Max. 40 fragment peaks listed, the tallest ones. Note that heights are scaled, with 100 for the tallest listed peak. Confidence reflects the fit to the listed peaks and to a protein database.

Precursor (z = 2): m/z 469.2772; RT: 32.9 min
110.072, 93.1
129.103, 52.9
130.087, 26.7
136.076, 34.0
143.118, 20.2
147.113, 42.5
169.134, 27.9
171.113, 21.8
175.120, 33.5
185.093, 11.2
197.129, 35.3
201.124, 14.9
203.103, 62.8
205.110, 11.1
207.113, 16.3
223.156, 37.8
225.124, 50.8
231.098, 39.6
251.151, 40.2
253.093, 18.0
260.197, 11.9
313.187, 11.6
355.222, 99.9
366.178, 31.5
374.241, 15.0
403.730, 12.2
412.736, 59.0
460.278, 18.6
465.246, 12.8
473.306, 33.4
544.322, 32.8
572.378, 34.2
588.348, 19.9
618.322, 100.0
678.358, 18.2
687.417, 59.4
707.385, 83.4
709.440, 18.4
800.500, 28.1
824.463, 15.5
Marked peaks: 147.113 = y1 +K, 260.197 = y2 +L, 374.241 = y3 +N, 473.306 = y4 +V, 572.378 = y5 +V, 709.440 = y6 +H, 355.222 = y6++, 824.463 = y7 +D, 412.736 = y7++, 366.178 = b3 +IDH, 465.246 = b4 +V, 678.358 = b6 +VN, 129.103 = y1-H2O, 130.087 = y1-NH3, 403.730 = y7-H2O++, 201.124 = a2, 460.278 = precursor-H2O++, 313.187 = int. VVN, 110.072 = imm H
Candidate sequences:
1. IDHVVNLK (99%)
Elemental formula: C42H72N12O12
Theoretical neutral mass: 936.5393 Da
Mass error: +0.6 ppm
Explained intensity: 44%
Bonds covered: 7 of 7
Source protein: Adenylate kinase (adk, A0ABT6TA35)
Neutral mass: 936.540 Da

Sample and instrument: Organism(s): Cohnella sp. Sample conditions: strain: 56 VKM B-36720; genome: JAZDQE000000000; material: culture supernatant (secretome); extract: in-gel tryptic digest. Digestion enzyme: trypsin. The mass spectrometer used was Q Exactive HF, with HCD as the fragmentation method.